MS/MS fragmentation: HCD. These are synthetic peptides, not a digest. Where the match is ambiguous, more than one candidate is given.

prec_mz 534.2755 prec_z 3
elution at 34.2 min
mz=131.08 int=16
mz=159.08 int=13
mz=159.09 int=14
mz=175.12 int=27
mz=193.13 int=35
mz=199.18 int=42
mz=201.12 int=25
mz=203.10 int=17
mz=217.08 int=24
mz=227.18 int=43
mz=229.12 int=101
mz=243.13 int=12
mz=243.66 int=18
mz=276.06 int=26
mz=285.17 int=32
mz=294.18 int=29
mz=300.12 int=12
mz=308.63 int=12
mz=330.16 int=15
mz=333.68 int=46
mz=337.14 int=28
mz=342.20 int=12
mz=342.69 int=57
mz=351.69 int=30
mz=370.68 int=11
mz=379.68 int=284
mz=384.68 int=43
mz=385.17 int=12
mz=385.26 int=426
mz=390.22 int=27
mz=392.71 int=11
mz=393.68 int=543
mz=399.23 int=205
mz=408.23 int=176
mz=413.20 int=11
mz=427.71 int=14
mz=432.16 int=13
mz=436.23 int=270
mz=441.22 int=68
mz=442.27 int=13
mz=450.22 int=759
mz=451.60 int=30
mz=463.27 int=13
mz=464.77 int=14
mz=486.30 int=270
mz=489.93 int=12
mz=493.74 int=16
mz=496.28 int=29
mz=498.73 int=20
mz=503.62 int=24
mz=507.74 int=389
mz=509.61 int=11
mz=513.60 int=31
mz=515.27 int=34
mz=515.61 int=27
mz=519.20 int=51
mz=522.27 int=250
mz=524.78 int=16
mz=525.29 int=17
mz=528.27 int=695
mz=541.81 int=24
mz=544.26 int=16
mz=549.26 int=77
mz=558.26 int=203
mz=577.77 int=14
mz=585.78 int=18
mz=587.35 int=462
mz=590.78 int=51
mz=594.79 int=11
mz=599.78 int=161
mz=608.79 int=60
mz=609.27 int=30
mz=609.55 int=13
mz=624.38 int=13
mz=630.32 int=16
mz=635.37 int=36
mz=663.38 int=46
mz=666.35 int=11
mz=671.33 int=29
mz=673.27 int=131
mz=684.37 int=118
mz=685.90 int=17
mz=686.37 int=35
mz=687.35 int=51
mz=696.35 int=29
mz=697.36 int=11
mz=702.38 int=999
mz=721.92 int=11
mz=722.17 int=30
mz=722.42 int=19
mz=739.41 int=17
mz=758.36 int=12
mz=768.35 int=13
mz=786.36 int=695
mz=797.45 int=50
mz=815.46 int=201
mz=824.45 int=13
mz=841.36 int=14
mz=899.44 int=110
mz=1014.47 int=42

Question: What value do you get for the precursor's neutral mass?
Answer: Take the m/z, subtract 1.00728, multiply what remains by 3, and you get 1599.805 Da.

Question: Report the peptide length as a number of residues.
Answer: 14 residues.

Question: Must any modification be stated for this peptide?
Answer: Yes; carbamidomethylation on C2.

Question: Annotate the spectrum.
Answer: 175.12 = y1, 193.13 = y3++, 199.18 = LL-CO internal, 201.12 = LD-CO internal, 203.10 = TT internal, 217.08 = DT internal, 227.18 = LL internal, 229.12 = LD internal, 243.66 = y4++, 276.06 = b2, 285.17 = y5-H2O++, 294.18 = y5++, 300.12 = b5-NH3++, 308.63 = b5++, 330.16 = LDT internal, 337.14 = b6++, 342.20 = LLD internal, 342.69 = y6-H2O++, 351.69 = y6++, 384.68 = b7-H2O++, 385.17 = b7-NH3++, 385.26 = y3, 393.68 = b7++, 399.23 = y7-H2O++, 408.23 = y7++, 432.16 = b3, 441.22 = b8-H2O++, 450.22 = b8++, 464.77 = y8++, 486.30 = y4, 496.28 = PGLLD internal, 498.73 = b9-H2O++, 507.74 = b9++, 519.20 = b4, 528.27 = precursor-H2O+++, 541.81 = y10++, 549.26 = b10-H2O++, 558.26 = b10++, 587.35 = y5, 599.78 = b11-H2O++, 608.79 = b11++, 663.38 = y12++, 673.27 = b6, 684.37 = y6-H2O, 702.38 = y6, 768.35 = b7-H2O, 786.36 = b7, 797.45 = y7-H2O, 815.46 = y7, 899.44 = b8, 1014.47 = b9

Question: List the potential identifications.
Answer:
  DC[Carbamidomethyl]RSPGLLDTTPIR	secure

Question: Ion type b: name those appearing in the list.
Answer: b2, b3, b4, b5, b6, b7, b8, b9, b10 and b11.

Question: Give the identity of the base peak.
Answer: m/z 702.38 is labelled y6, which refers to the last 6 residues (DTTPIR), charge 1+.

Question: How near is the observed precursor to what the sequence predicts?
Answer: Error +0.5 ppm vs. calculated m/z 534.2752.

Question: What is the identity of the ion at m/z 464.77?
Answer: m/z 464.77 is assigned as y8++, that is, the last 8 residues (LLDTTPIR), charge 2+.